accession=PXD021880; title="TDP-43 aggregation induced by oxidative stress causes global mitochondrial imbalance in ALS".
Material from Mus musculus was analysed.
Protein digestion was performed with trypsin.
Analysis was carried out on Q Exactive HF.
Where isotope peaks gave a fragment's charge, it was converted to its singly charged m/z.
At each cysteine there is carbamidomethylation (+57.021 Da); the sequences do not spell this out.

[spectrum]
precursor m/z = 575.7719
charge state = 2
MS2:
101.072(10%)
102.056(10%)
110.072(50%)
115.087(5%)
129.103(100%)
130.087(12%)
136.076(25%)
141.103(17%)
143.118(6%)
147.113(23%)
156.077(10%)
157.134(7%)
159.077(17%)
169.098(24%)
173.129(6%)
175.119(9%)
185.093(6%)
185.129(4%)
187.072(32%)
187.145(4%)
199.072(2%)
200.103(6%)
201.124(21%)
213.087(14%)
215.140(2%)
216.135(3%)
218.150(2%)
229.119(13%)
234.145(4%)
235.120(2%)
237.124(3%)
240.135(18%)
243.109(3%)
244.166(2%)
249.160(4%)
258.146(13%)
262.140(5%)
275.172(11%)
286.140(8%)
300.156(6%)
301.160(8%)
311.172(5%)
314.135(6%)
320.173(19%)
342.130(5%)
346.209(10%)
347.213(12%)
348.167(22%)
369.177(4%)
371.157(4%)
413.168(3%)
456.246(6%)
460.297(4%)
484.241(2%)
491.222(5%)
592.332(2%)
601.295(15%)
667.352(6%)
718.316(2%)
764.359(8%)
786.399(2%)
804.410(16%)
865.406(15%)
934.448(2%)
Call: DAVTYTEH(+15.99)AK, moderate, 70%; something else, very low, 30%
Precursor neutral mass: 1149.529 Da
Matched peaks: imm E at 102.056; imm H at 110.072; y1-18 at 129.103; y1-17 at 130.087; imm Y at 136.076; y1 at 147.113; a2 at 159.077; b2 at 187.072; y2-17 at 201.124; y2 at 218.150; a3 at 258.146; b3 at 286.140; b4-18 at 369.177; y5 at 601.295; y6 at 764.359; y7 at 865.406